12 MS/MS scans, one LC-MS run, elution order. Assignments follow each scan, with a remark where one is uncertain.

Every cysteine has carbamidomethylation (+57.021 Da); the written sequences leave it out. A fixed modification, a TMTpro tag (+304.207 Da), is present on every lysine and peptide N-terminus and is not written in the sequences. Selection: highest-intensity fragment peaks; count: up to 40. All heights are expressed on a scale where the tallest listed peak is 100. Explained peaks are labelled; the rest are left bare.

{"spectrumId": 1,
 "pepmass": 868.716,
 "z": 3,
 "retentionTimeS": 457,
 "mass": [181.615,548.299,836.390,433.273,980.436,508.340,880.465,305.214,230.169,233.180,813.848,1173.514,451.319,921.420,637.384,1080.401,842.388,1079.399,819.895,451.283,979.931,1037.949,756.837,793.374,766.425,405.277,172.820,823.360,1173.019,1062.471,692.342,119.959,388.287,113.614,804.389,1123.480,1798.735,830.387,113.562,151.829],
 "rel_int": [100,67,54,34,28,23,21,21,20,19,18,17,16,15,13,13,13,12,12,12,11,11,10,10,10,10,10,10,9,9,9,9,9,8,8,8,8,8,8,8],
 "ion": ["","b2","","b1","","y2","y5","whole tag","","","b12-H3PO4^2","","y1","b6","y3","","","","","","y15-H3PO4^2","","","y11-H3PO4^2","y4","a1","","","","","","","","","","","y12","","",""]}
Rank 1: QN[Deamidated]GSNDS[Phospho]DRYSDNEEGK (prob. 90%)

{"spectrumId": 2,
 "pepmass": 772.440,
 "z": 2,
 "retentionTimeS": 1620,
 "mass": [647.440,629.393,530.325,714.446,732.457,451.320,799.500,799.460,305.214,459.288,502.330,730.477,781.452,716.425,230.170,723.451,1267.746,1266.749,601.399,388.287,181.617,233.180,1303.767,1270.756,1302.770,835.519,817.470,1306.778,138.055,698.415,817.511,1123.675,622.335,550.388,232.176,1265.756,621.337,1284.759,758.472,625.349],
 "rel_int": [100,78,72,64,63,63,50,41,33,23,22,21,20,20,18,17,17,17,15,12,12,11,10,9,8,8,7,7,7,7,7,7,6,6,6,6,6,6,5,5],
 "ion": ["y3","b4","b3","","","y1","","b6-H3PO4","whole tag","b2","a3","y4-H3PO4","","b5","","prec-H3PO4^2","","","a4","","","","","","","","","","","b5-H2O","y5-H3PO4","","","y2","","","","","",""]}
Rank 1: PGAVST[Phospho]PVK (prob. 99%)

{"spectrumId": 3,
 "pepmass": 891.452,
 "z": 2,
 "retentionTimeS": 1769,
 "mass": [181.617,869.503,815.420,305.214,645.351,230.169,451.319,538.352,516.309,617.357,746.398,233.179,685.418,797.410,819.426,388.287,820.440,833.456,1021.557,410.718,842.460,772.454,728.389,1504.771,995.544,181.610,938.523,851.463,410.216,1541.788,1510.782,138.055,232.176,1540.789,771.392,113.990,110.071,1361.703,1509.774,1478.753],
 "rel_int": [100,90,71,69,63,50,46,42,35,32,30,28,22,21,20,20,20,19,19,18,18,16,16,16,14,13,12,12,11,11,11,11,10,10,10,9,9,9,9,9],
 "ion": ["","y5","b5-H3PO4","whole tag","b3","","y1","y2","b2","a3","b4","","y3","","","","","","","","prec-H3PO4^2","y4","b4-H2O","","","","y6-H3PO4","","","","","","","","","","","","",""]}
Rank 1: PNETS[Phospho]PSFSK (prob. 99%)

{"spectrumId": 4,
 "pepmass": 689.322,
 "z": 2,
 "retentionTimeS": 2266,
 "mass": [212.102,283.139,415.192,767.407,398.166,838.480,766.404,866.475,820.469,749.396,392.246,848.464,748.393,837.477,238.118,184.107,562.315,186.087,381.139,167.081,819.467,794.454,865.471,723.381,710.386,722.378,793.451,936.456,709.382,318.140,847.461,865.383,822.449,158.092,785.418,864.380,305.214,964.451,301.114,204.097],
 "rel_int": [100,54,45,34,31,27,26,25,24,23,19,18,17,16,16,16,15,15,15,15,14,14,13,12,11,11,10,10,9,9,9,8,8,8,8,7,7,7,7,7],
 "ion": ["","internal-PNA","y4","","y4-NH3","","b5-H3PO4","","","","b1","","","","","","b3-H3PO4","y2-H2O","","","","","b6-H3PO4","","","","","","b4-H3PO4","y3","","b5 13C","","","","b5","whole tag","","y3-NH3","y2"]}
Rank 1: STS[Phospho]FGVPNAN (prob. 65%); or ST[Phospho]SFGVPNAN (prob. 30%)
Too few site-determining ions to place the modification firmly.

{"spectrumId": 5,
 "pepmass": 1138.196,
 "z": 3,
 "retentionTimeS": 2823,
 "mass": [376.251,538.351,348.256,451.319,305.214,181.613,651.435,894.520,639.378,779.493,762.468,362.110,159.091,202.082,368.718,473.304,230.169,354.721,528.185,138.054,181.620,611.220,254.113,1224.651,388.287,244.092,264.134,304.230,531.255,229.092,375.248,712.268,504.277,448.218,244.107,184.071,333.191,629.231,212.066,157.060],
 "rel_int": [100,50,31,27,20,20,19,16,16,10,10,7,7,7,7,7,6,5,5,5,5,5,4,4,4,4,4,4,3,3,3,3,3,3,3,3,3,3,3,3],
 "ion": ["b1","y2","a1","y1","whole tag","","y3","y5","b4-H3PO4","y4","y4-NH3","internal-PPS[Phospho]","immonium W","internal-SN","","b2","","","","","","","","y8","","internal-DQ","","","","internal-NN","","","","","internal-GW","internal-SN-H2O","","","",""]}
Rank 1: APPS[Phospho]PSTTSSNNNSSSSSNSGWDQLSK (prob. 75%)

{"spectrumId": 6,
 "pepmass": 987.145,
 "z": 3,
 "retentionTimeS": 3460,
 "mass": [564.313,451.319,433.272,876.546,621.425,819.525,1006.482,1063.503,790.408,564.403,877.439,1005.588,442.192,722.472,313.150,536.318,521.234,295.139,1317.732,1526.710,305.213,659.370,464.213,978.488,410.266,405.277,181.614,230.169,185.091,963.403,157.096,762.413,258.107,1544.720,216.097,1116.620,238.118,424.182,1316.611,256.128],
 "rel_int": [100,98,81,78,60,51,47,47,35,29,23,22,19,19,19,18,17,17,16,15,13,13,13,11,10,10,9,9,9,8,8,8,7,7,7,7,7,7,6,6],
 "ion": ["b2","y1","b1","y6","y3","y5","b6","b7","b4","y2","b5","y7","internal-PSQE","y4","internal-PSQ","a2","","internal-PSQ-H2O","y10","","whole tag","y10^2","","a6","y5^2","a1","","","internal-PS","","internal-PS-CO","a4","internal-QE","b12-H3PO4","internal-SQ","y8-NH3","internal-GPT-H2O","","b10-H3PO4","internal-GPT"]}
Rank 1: QMPESEGPSS[Phospho]LDPSQEGPTGLK (prob. 55%); or QMPESEGPS[Phospho]SLDPSQEGPTGLK (prob. 45%)
Too few site-determining ions to place the modification firmly.

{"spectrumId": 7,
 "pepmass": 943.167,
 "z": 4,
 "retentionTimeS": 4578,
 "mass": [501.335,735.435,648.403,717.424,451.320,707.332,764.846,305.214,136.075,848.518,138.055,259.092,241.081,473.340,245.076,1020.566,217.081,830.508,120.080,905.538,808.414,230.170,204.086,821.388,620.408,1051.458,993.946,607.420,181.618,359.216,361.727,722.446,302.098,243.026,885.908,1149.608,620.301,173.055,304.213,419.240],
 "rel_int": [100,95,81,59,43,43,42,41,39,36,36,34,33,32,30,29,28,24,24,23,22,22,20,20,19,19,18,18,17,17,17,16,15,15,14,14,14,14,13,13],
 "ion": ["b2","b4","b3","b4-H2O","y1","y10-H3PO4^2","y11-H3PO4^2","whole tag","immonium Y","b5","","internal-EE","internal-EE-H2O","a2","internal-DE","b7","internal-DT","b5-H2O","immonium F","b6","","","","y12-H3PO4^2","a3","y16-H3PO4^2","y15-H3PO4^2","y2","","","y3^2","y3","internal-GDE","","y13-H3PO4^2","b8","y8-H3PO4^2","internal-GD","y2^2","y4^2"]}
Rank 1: PVFSIGDEEEYDTDEIDSSS[Phospho]MSDDDRK (prob. 45%); or PVFSIGDEEEYDTDEIDSSSMS[Phospho]DDDRK (prob. 35%); or PVFSIGDEEEYDTDEIDS[Phospho]SSMSDDDRK (prob. 10%); or PVFSIGDEEEYDTDEIDSS[Phospho]SMSDDDRK (prob. 10%)
Too few site-determining ions to place the modification firmly.

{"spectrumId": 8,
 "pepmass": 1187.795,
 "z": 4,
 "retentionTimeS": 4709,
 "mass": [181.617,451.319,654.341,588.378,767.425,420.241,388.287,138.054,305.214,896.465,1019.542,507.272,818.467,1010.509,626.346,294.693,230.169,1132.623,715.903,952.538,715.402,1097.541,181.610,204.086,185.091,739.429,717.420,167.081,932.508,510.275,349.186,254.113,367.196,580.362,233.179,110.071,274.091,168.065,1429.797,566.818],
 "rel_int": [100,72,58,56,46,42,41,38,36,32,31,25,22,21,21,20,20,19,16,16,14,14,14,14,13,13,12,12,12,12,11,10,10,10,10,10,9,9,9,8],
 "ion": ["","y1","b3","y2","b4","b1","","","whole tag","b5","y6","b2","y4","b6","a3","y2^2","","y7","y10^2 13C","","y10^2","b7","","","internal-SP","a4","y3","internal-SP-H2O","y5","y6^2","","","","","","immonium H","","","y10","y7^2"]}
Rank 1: DSFIENSSSNCTS[Phospho]GS[Phospho]SKPNSPSIS[Phospho]PSILSNTEHK (prob. 10%); or DSFIENSSSNCTS[Phospho]GS[Phospho]SKPNS[Phospho]PSISPSILSNTEHK (prob. 10%); or DSFIENSSSNCT[Phospho]S[Phospho]GSSKPNSPSIS[Phospho]PSILSNTEHK (prob. 5%); or DSFIENSSSNCT[Phospho]SGS[Phospho]SKPNSPSIS[Phospho]PSILSNTEHK (prob. 5%)
Too few site-determining ions to place the modification firmly.

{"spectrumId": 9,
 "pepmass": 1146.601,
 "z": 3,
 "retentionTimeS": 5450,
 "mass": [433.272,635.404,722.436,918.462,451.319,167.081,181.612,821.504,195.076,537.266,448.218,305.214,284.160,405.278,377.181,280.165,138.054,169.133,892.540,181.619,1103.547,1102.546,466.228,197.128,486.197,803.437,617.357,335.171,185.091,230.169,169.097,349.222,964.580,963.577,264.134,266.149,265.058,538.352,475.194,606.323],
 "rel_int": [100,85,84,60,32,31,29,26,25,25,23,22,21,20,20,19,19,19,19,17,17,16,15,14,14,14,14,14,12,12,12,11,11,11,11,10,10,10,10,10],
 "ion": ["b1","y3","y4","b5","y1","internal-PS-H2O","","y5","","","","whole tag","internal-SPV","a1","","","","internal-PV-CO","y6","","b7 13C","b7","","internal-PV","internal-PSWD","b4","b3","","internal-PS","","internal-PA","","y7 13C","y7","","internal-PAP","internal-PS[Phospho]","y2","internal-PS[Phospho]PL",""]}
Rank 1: QPSWDPSPVSSTVPAPS[Phospho]PLSAAAVSPSK isolated at M+2 (prob. 35%); or QPSWDPSPVS[Phospho]STVPAPSPLSAAAVSPSK isolated at M+2 (prob. 15%); or QPSWDPSPVSS[Phospho]TVPAPSPLSAAAVSPSK isolated at M+2 (prob. 15%); or QPSWDPSPVSSTVPAPSPLS[Phospho]AAAVSPSK isolated at M+2 (prob. 10%)
Too few site-determining ions to place the modification firmly.

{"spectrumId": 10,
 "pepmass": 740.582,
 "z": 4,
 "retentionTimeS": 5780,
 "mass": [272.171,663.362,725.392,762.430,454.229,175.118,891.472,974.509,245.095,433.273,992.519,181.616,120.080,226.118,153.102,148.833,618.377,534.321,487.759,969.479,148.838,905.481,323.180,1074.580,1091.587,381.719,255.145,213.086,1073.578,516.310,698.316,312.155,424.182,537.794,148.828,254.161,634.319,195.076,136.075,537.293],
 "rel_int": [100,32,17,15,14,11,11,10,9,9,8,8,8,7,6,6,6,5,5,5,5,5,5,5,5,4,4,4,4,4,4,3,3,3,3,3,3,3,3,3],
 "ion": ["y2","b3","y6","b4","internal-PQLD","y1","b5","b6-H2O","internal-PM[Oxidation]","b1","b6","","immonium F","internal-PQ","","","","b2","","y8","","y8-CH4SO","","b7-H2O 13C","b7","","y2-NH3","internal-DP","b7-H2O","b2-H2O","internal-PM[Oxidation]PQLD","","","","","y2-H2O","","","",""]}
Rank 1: QTEVETVMS[Phospho]EVS[Phospho]GFPM[Oxidation]PQLDPR isolated at M+2 (prob. 80%); or QTEVET[Phospho]VMSEVS[Phospho]GFPM[Oxidation]PQLDPR isolated at M+2 (prob. 10%); or QTEVET[Phospho]VMS[Phospho]EVSGFPM[Oxidation]PQLDPR isolated at M+2 (prob. 10%)
Too few site-determining ions to place the modification firmly.

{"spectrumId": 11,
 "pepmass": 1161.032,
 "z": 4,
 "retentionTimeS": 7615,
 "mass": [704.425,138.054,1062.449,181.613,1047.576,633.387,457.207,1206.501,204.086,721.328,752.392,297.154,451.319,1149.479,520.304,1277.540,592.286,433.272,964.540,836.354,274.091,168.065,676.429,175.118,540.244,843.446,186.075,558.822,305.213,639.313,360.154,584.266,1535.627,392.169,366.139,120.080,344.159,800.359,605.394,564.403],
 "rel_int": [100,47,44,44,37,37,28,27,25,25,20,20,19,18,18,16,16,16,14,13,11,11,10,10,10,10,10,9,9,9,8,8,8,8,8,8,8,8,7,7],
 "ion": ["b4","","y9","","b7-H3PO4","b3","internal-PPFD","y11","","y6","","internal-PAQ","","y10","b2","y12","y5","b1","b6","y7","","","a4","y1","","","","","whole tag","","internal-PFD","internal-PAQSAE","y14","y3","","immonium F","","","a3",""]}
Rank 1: QSLAPYT[Phospho]PPFDLSYLTEPAQSAETIEEAGSPEDESLGCR isolated at M+1 (prob. 85%)

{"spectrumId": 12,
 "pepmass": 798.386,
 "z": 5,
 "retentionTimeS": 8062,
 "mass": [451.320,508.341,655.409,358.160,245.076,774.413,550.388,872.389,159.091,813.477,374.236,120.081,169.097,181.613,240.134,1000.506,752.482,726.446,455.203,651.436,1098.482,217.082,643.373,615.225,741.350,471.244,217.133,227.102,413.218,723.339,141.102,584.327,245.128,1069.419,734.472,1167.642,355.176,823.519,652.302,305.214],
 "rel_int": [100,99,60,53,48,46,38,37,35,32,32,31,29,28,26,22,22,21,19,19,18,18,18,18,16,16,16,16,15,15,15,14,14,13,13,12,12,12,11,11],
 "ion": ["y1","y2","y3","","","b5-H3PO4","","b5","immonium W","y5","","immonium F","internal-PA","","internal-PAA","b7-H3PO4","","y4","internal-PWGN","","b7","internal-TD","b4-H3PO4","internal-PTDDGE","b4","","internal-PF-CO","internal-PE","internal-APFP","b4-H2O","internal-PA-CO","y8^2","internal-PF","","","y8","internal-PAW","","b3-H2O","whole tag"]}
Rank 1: S[Phospho]PTAMPEPWGNPTDDGEPAAVAPFPAWSAFGK isolated at M+1 (prob. 90%)

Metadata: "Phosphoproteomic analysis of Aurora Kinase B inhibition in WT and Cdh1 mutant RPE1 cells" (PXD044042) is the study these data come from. The sample originates from Homo sapiens. Experimental condition: strain: RPE1; material: cells; tmt mix: wild type and Cdh1 mutant, barasertib and untreated. For digestion, trypsin was used. Recorded with HCD fragmentation (instrument: Orbitrap Eclipse).